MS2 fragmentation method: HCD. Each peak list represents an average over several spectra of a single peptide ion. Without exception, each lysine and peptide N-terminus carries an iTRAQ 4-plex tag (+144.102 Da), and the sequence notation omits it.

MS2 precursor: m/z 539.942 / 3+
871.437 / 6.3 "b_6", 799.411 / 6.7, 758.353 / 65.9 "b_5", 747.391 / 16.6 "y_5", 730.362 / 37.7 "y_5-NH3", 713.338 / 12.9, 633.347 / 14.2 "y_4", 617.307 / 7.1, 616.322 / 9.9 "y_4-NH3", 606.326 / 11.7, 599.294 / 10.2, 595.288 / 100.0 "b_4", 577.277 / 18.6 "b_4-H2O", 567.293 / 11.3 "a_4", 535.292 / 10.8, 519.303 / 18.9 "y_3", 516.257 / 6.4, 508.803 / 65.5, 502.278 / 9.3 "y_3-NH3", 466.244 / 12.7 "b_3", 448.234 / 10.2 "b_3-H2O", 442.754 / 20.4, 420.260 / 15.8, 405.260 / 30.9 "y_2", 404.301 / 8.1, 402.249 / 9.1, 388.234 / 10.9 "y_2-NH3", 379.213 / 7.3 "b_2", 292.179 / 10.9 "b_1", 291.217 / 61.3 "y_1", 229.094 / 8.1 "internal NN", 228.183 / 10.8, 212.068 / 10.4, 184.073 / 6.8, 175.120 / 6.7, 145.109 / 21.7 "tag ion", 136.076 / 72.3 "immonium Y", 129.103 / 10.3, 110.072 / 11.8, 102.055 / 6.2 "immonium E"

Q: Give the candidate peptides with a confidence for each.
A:
* FSSEYINNNNK [99%]